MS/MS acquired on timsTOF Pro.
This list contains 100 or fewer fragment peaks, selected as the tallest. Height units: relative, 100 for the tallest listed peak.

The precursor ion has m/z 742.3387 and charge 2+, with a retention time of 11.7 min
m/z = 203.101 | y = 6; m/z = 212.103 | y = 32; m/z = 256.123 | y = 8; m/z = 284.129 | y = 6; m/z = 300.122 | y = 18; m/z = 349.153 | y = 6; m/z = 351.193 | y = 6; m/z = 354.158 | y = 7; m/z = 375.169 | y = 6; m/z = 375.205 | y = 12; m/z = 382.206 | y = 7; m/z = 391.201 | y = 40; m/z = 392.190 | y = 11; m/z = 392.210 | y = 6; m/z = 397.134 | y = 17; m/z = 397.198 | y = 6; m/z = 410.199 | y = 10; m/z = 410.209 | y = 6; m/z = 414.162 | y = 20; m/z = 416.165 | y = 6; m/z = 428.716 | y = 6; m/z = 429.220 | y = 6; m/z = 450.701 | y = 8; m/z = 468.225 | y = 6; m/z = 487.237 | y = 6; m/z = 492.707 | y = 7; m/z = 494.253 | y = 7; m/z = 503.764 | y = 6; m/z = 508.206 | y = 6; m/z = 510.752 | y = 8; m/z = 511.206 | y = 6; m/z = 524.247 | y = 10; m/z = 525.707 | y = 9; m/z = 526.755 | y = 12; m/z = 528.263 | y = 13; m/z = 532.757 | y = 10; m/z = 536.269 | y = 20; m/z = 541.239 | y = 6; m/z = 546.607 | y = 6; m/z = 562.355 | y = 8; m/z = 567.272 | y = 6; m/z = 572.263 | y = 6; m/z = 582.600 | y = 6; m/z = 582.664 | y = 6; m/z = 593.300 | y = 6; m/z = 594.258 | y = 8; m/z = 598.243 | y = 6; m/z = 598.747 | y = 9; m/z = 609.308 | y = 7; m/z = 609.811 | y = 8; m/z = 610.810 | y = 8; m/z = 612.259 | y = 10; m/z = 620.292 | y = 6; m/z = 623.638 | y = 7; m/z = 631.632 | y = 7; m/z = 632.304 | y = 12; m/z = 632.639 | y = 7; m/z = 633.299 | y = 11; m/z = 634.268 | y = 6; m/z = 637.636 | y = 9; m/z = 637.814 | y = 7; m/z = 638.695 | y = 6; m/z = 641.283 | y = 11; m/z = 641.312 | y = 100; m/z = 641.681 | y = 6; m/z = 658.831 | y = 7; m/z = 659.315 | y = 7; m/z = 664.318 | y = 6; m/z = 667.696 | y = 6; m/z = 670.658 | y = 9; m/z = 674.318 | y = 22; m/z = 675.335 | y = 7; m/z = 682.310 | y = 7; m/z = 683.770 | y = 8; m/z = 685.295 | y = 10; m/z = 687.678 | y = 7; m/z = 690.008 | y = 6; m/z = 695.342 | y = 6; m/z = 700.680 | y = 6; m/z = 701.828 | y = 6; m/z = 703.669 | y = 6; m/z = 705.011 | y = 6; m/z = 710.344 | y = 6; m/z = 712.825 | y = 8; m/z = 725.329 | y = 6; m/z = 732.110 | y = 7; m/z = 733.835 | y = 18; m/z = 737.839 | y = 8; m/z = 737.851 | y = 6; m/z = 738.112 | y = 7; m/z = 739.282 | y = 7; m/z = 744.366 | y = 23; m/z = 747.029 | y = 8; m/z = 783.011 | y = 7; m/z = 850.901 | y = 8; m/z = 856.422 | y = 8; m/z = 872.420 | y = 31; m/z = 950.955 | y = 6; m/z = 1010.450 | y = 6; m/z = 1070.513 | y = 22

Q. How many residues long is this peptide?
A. Length: 14 residues.

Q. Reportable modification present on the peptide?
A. Yes. On the peptide: oxidation on M13.

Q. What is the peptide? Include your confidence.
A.
* SDPNPTPTPGEPM[+15.9949]K (confidence 98%)

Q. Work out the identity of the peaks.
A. y3 391.201, y6 674.318, y8 872.420, y9 2+ 487.237, y10 1070.513, y12 2+ 641.312, b3 300.122, b4 414.162, b6 612.259, y10-H2O 2+ 526.755, y12-CH4SO 2+ 609.308, y12-H2O 2+ 632.304, b4-NH3 397.134, b6-H2O 594.258, parent-CH4SO 2+ 710.344, parent-NH3 2+ 733.835, y12-CH4SO 2+ isotope 609.811